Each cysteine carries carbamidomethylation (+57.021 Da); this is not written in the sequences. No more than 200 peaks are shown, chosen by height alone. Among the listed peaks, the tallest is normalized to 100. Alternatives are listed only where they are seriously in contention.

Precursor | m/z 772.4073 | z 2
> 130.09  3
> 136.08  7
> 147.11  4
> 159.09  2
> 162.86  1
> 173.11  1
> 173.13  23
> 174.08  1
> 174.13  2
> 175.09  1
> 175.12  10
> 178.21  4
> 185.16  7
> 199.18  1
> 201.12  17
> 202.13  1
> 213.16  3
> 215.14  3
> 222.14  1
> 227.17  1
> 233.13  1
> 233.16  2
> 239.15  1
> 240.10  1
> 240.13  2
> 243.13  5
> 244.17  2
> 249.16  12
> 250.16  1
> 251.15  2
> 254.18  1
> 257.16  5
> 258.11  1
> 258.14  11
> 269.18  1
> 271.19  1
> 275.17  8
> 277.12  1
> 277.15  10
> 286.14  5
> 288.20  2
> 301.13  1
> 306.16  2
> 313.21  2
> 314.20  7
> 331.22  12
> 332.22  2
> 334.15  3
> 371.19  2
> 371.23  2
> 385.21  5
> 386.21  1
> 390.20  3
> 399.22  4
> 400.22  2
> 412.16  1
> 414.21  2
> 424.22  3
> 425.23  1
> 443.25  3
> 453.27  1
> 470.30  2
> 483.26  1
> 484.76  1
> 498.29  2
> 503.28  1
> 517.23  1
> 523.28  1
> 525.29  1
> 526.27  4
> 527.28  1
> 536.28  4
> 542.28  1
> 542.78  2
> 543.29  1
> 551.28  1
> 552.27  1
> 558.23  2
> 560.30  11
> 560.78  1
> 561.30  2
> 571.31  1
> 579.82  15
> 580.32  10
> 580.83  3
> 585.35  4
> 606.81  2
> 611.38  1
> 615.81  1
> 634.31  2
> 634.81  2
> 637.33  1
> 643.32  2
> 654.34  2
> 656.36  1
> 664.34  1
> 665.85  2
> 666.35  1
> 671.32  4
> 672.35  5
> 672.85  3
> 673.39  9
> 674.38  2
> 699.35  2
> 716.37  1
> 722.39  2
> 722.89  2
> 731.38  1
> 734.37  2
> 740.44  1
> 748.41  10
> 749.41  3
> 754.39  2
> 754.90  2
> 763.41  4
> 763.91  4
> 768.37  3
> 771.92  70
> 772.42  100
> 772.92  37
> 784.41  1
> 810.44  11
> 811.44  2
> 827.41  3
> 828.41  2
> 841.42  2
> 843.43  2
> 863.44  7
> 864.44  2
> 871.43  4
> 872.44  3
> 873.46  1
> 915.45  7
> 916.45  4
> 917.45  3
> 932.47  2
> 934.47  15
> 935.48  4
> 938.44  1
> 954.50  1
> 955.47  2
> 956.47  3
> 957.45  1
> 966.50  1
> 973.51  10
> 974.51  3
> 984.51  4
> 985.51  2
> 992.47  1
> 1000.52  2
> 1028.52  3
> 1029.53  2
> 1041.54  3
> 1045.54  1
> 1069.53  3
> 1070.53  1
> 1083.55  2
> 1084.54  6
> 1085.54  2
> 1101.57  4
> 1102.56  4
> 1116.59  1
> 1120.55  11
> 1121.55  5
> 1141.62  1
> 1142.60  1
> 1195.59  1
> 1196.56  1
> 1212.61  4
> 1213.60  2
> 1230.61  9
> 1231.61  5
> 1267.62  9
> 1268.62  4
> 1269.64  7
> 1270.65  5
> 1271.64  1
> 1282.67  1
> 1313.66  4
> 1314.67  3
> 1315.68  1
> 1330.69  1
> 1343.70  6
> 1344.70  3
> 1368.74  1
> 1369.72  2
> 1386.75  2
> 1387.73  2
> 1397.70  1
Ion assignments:
y1-NH3	130.09
imm. Y	136.08
y1	147.11
a2	173.13
a2 isotope	174.13
int(LL-CO)	199.18
b2	201.12
b2 isotope	202.13
int(LE-CO)	215.14
int(LL)	227.17
int(LE)	243.13
int(HL)	251.15
y2-H2O	257.16
y2-NH3	258.14
y2	275.17
int(GLD)	286.14
int(YH)	301.13
b3	314.20
int(LEQ)	371.19
y3	390.20
int(LGLD)	399.22
int(LGLD) isotope	400.22
int(YHL)	414.21
b4-H2O	425.23
b4	443.25
y4	503.28
y5-H2O	542.28
y9-NH3++	542.78
y9++	551.28
int(EQYH)	558.23
y5	560.30
b5	571.31
y10-H2O++	606.81
y10++	615.81
y6-NH3	656.36
y11++	672.35
y11++ isotope	672.85
y6	673.39
b12++	699.35
b6	734.37
precursor-H2O++	763.41
precursor-H2O++ isotope	763.91
y7	810.44
a7	843.43
b7	871.43
b7 isotope	872.44
y8-NH3	956.47
b8-H2O	966.50
y8	973.51
y8 isotope	974.51
b8	984.51
b8 isotope	985.51
b9	1041.54
y9-H2O	1083.55
y9-NH3	1084.54
y9-NH3 isotope	1085.54
y9	1101.57
y10-H2O	1212.61
y10	1230.61
y10 isotope	1231.61
b11	1269.64
b11 isotope	1270.65
y11	1343.70
y11 isotope	1344.70
b12	1397.70
Peptide candidates:
#1 SLLEQYHLGLDQK	99%
PTMs: none
Molecular formula: C69H110N18O22
Monoisotopic mass: 1542.8042 Da
Matched intensity: 33%
Bonds covered: 11 of 12
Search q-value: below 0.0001
Protein match: Beta-glucuronidase (GUSB, P08236)
Residues the ladder does not order: S1-L2
Looks chimeric with: VLGDLIFNQPDRR, 2+, precursor 771.92. Ions: y1 175.12, b2 213.16, y2 331.22, b4 385.21, b5 498.29, b6 611.38, y7 932.47

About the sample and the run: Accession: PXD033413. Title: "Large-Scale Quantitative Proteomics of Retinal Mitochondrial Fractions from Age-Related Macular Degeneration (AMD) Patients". organism=Homo sapiens. Sample details: material: retinal pigment epithelium, organelle-enriched fraction; clinical group: early AMD (Minnesota Grading System stage 2). The proteins were cleaved with trypsin. The instrument in this experiment was Orbitrap Fusion Lumos.